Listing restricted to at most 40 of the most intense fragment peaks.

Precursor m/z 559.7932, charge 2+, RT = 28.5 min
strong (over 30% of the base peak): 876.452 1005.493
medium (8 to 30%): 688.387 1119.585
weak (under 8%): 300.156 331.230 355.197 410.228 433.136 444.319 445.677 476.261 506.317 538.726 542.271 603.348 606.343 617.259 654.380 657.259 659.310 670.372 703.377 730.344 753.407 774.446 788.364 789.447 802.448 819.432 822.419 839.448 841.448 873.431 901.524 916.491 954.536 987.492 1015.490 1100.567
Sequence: LEGMEDLIAK
How sure: 99%
Other contenders: none in contention
Modifications: none
Elemental formula: C48H83N11O17S
Theoretical neutral mass: 1117.5689 Da
Error: +2.6 ppm
Matched intensity: 64%
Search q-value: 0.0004
Neutral mass: 1117.572 Da
Peak identities: 331.230 = y3, 444.319 = y4, 688.387 = y6, 819.432 = y7, 876.452 = y8, 1005.493 = y9, 300.156 = b3, 670.372 = y6-H2O, 987.492 = y9-H2O, 657.259 = b6-H2O

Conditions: The sample was obtained from Phytophthora nicotianae. Sample conditions: material: zoospore flagella membrane fraction; time: zoospore stage; medium: V8 liquid medium, then 2% water agar for 7 days, zoospores released in water; extract: membrane-enriched (Mem-PER), SDS-PAGE gel band in-gel tryptic digest. Digestion enzyme: trypsin. The data come from timsTOF Pro.